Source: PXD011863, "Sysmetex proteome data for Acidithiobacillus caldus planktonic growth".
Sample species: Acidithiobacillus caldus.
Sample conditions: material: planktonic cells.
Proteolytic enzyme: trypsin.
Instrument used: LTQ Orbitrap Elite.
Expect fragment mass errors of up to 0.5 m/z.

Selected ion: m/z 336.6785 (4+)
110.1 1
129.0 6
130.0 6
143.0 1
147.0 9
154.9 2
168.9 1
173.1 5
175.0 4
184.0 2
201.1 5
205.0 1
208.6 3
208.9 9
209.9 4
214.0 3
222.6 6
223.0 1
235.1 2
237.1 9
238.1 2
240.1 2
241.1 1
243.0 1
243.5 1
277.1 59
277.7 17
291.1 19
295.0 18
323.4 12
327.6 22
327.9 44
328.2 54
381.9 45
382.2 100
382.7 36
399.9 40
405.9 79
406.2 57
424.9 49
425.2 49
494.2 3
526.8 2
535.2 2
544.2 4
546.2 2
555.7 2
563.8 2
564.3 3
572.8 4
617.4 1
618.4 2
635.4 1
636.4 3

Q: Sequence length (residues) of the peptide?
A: 11 residues in total.

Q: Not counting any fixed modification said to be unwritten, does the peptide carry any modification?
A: None.

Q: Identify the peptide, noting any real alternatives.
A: AERSHANRFQK
How sure: confident, 99%

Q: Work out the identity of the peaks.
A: 147.0 y1, 494.2 y8^2, 424.9 y10^3, 201.1 b2, 222.6 b4^2, 291.1 b5^2, 535.2 b9^2, 130.0 y1-17, 173.1 a2, 381.9 y9^3 or y6^2

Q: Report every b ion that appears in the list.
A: b2, b4, b5 and b9.

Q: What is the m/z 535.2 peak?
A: m/z 535.2 is labelled b9^2, which refers to the first 9 residues (AERSHANRF), charge 2+.

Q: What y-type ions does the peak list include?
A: y1, y8 and y10.